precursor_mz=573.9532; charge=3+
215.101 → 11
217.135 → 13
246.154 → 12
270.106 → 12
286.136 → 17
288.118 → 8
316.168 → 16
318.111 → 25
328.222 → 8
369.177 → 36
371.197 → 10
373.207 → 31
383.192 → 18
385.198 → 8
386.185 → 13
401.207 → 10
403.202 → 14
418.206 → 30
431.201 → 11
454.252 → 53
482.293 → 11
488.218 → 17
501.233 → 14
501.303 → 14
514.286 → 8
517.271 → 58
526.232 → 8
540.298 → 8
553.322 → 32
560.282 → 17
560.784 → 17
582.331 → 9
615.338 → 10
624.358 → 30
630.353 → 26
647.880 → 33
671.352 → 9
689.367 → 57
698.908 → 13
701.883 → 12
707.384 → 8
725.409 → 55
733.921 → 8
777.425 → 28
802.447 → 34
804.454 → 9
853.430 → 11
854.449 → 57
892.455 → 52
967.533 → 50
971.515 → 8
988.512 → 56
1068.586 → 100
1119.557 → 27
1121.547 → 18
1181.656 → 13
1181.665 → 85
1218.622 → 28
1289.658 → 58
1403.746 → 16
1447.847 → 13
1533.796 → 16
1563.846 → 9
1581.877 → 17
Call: GEMLAVMGELGMKPEK - 0.99
Calculated monoisotopic mass: 1718.8405 Da | Backbone bonds with an ion: 10 of 15 | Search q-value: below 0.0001 | Species: Caulobacter vibrioides | Neutral mass: 1718.838 Da | Order not fixed by the main ion series: G1-E2, G8-E9, G11-M12, P14-K16
Explained peaks: y3 (373.207) | y4 (501.303) | y6 (689.367) | y7 (802.447) | y9 (988.512) | y10 (1119.557) | y10++ (560.282) | y11 (1218.622) | y12 (1289.658) | y13++ (701.883) | y14 (1533.796) | b3 (318.111) | b4 (431.201) | y6-H2O (671.352) | a4 (403.202) | MLA internal (316.168) | y10++ M+1 (560.784)

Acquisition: Sampled organism(s): Caulobacter vibrioides NA1000. The sample: strain: NA1000; material: whole cells. The digest was prepared with trypsin. Measurements were performed with timsTOF Pro as the instrument.